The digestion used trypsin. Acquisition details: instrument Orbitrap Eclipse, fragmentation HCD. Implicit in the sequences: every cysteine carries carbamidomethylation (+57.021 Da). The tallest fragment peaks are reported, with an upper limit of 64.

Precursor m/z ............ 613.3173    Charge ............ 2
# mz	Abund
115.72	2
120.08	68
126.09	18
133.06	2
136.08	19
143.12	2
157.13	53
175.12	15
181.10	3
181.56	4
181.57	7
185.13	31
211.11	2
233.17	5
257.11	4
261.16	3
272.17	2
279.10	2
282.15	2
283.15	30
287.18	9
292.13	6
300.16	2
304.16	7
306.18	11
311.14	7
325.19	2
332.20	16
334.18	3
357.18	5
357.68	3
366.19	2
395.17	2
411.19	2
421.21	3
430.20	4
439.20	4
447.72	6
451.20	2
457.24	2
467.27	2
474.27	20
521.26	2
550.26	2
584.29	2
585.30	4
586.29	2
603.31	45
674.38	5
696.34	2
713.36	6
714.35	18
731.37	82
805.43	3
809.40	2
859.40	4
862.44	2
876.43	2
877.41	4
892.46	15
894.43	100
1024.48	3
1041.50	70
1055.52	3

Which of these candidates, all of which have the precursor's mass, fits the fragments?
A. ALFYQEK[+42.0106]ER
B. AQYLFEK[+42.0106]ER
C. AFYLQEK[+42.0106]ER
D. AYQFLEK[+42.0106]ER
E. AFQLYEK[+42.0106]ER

ALFYQEK[+42.0106]ER (A).

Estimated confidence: 99%
Fragment annotation: {"immonium F": 120.08, "immonium K(ac)-NH3": 126.09, "immonium Y": 136.08, "immonium K(ac)": 143.12, "a2": 157.13, "y1": 175.12, "b2": 185.13, "internal LF-CO": 233.17, "internal LF": 261.16, "internal EK[+42.0106]-H2O": 282.15, "internal FY-CO": 283.15, "internal YQ": 292.13, "internal EK[+42.0106]": 300.16, "y2": 304.16, "internal FY": 311.14, "b3": 332.20, "y5-H2O^2": 357.18, "y5-NH3^2": 357.68, "y5^2": 366.19, "internal FYQ": 439.20, "y6^2": 447.72, "y3-NH3": 457.24, "y3": 474.27, "y7^2": 521.26, "y4-H2O": 585.30, "y4": 603.31, "y5-H2O": 713.36, "y5-NH3": 714.35, "y5": 731.37, "y6-H2O": 876.43, "y6-NH3": 877.41, "y6": 894.43, "y7-NH3": 1024.48, "y7": 1041.50}